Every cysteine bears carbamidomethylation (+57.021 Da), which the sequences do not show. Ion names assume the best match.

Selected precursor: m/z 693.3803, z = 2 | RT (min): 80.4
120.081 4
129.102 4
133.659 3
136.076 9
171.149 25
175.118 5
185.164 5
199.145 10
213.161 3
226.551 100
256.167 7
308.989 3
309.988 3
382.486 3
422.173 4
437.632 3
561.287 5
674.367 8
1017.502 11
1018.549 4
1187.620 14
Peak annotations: y1-H2O = 129.10, a2 = 171.15, b2 = 199.15, b3 = 256.17, y5 = 561.29, y6 = 674.37, y9 = 1017.50, y11 = 1187.62
Likeliest peptide: VVGLDEVIDLDAK, probability 0.90
Share of listed intensity explained: 36%
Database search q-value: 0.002
Neutral mass: 1384.746 Da

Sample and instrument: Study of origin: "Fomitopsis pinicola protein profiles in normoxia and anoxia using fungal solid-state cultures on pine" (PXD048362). Derived from Fomitopsis pinicola. Protease used: trypsin. Data acquired on Orbitrap Exploris 480.